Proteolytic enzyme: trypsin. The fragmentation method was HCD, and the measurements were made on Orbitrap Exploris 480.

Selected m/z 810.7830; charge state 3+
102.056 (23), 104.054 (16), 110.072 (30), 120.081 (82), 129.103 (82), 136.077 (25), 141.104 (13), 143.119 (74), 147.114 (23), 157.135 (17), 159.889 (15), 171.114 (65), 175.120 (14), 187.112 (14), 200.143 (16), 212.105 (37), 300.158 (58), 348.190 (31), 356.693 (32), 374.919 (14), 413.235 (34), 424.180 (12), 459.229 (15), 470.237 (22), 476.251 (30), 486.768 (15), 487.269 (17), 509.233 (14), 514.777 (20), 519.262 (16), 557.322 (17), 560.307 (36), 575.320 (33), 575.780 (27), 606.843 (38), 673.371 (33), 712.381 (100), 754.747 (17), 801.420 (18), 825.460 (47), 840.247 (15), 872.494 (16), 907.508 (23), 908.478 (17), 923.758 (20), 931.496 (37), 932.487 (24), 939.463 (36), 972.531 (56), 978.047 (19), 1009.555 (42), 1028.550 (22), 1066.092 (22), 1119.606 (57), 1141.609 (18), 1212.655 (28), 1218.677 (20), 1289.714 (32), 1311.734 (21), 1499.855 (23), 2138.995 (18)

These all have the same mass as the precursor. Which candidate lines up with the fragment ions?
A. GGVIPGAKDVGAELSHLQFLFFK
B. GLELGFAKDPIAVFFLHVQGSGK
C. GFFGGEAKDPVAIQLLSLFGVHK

B, which is GLELGFAKDPIAVFFLHVQGSGK. b and y ions with a match: 2 for A, 27 for B and 1 for C.

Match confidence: confident, 99%
Fragment matches: 102.056: immonium E, 110.072: immonium H, 120.081: immonium F, 129.103: y1-H2O, 143.119: a2, 147.114: y1, 171.114: b2, 187.112: y2-NH3, 300.158: b3, 348.190: y4, 356.693: y7++, 413.235: b4, 459.229: y5-NH3, 476.251: y5, 486.768: y9++, 487.269: y9++ isotope, 514.777: b10++, 560.307: y10++, 575.320: y6, 606.843: b12++, 712.381: y7, 825.460: y8, 907.508: y17++, 931.496: b9, 972.531: y9, 978.047: b18++, 1009.555: y19++, 1028.550: b10, 1066.092: y20++, 1119.606: y10, 1212.655: b12, 1218.677: y11, 1289.714: y12, 1311.734: b13, 1499.855: y14